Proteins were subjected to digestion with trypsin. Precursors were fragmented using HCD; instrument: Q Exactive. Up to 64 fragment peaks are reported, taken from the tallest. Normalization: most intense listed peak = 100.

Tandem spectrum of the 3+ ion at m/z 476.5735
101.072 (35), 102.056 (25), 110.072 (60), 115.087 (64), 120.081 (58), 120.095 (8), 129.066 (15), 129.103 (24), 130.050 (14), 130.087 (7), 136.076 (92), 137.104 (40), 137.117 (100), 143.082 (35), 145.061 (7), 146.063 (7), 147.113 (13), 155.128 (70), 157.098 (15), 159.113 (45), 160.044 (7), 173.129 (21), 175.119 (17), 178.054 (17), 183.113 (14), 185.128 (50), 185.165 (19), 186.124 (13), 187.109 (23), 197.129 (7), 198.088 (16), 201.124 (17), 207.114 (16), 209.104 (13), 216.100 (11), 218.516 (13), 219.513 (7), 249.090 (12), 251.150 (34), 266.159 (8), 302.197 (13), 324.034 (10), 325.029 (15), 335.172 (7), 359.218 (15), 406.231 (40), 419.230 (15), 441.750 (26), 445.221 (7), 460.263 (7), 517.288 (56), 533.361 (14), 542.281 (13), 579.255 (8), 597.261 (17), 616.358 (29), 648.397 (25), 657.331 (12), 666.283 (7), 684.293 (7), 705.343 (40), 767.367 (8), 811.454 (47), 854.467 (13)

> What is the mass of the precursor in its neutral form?
In daltons, 1426.699, from (m/z − 1.00728) × 3.

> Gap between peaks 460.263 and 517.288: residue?
Gap 57.025: glycine (G), residue mass 57.021.

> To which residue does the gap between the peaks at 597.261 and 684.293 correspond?
The separation is 87.032, consistent with serine (S) at residue mass 87.032.

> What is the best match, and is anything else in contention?
LHDSSGSQVGTGFK(+8)
Match confidence: 99%

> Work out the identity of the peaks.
{"Imm-Q": 101.072, "Imm-H": 110.072, "Imm-F": 120.081, "y1-H2O": 137.117, "y1": 155.128, "internal GTG-H2O": 198.088, "internal GTG": 216.100, "b2": 251.150, "y2": 302.197, "y3": 359.218, "y4": 460.263, "y5": 517.288, "b6-H2O": 579.255, "b6": 597.261, "y6": 616.358, "b7-H2O": 666.283, "b7": 684.293}

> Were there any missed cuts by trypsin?
None were missed.

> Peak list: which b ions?
b2, b6 and b7.

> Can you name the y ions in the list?
y1, y2, y3, y4, y5 and y6.

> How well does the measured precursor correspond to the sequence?
The calculated m/z comes out at 476.5717, for an error of +3.8 ppm.